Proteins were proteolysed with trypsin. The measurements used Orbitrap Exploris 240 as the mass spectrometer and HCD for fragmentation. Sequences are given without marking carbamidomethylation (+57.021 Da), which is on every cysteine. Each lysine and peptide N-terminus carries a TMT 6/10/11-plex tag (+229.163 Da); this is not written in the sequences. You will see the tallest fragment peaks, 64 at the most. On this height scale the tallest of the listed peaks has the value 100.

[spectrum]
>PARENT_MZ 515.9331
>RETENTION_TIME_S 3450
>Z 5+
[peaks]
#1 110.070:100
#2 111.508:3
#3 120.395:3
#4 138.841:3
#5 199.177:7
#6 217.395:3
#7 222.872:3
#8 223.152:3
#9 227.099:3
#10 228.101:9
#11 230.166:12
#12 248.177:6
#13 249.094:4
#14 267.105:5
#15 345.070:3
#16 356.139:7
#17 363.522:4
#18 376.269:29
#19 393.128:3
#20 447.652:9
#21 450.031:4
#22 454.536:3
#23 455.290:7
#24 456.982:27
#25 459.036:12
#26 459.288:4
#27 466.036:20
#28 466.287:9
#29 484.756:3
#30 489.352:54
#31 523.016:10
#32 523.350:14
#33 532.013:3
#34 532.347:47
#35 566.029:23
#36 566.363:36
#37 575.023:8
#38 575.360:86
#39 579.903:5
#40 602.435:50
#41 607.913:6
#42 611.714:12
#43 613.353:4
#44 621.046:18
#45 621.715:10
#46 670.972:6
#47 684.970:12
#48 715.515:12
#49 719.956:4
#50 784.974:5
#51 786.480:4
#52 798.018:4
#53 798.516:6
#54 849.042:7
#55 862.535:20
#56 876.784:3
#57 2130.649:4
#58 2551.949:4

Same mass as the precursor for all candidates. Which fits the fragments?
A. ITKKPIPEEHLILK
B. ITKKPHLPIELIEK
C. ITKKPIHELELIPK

ITKKPIPEEHLILK, listed as A. Matching b and y ions: 12 for A, 2 for B and 4 for C.

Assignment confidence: 99%
Fragment annotation: 110.07 H immonium | 227.10 internal PE | 230.17 whole tag | 249.09 internal EH-H2O | 267.11 internal EH | 356.14 internal PEE | 376.27 y1 | 456.98 b6^3 | 489.35 y2 | 532.35 b8^3 | 575.36 b9^3 | 579.90 b4^2 | 602.44 y3 | 621.05 b10^3 | 684.97 b6^2 | 715.52 y4 | 798.02 b8^2 | 798.52 b8^2 13C | 862.54 b9^2